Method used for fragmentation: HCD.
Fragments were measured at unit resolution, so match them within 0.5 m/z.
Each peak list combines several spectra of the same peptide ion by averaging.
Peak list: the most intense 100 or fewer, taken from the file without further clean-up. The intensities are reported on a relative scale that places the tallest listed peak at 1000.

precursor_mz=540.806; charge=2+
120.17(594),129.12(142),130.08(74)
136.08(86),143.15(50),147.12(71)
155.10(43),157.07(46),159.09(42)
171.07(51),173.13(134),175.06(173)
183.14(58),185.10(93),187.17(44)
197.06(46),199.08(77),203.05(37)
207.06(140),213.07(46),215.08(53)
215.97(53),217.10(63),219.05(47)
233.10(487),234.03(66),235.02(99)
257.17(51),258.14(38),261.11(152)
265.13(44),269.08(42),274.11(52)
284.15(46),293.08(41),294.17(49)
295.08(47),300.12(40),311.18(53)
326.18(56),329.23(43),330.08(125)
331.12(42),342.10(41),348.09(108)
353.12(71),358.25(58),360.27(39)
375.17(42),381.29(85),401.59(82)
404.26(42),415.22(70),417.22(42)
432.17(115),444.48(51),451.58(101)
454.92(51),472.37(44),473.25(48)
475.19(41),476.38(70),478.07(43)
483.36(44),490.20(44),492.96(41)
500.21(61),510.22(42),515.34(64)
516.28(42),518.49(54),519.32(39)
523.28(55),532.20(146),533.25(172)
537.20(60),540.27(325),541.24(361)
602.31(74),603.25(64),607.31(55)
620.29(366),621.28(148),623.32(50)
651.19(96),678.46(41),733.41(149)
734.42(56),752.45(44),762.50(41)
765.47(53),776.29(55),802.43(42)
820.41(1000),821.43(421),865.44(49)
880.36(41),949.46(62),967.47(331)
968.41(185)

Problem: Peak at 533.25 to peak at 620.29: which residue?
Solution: The gap equals 87.04 and corresponds to serine (S), which has a residue mass of 87.03.

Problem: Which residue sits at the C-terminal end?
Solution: Residue: arginine (R).

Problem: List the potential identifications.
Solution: IFSLSTGTVR
Certainty: almost certain
Runners-up: -

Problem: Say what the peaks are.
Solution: 120.17 is imm(F); 157.07 is y1-H2O; 175.06 is y1; 233.10 is a2; 257.17 is y2-NH3; 261.11 is b2; 274.11 is y2; 330.08 is b3-H2O; 348.09 is b3; 375.17 is y3; 415.22 is y4-NH3; 432.17 is y4; 515.34 is y5-H2O; 533.25 is y5; 602.31 is y6-H2O; 620.29 is y6; 621.28 is y6 isotope; 733.41 is y7; 734.42 is y7 isotope; 802.43 is y8-H2O; 820.41 is y8; 821.43 is y8 isotope; 949.46 is y9-H2O; 967.47 is y9; 968.41 is y9 isotope

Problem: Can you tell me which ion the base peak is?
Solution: The ion y8 accounts for m/z 820.41: the last 8 residues (SLSTGTVR), charge 1+.